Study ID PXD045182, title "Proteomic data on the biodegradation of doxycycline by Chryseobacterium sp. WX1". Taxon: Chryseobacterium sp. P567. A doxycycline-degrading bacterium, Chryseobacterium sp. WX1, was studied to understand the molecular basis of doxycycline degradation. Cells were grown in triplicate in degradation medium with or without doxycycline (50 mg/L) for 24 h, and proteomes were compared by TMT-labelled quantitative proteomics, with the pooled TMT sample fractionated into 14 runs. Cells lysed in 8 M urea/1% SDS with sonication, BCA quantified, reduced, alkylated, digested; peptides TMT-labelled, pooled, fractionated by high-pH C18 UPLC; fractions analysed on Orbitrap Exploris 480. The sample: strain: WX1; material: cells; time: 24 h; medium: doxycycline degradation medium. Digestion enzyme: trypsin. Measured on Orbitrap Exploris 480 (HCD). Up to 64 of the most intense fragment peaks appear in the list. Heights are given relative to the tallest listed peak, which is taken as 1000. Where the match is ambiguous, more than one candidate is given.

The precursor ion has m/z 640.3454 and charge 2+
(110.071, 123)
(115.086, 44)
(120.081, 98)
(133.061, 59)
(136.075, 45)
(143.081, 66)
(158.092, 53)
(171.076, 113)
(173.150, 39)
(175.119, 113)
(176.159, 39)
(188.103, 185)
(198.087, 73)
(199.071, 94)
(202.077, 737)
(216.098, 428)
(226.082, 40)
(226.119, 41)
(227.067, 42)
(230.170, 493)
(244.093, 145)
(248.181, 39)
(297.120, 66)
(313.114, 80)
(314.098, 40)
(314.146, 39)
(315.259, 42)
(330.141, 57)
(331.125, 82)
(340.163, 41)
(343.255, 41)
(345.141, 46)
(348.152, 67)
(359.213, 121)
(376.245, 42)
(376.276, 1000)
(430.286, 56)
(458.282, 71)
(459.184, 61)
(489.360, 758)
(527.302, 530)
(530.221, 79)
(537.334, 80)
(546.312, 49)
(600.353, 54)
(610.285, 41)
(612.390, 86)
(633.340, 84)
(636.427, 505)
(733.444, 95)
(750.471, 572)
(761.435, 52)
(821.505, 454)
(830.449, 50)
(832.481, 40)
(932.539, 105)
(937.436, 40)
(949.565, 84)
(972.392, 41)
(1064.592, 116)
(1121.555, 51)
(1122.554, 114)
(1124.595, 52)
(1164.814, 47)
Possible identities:
* NTDQANFIK[TMT6plex], 0.99
Formula: C53[13C]4H91N14[15N]O18
Calculated mass: 1278.6771 Da
Error: -0.7 ppm
Explained intensity: 61%
Bond coverage: 7 of 8
Ion assignments: 376.276: y1 +K[TMT6plex] | 489.360: y2 +I | 636.427: y3 +F | 750.471: y4 +N | 821.505: y5 +A | 949.565: y6 +Q | 1064.592: y7 +D | 216.098: b2 +NT | 331.125: b3 +D | 459.184: b4 +Q | 530.221: b5 +A | 733.444: y4-NH3 | 932.539: y6-NH3 | 198.087: b2-H2O | 199.071: b2-NH3 | 313.114: b3-H2O | 314.098: b3-NH3 | 188.103: a2 | 244.093: internal DQ | 314.146: internal QAN | 345.141: internal TDQ | 120.081: imm F | 230.170: whole tag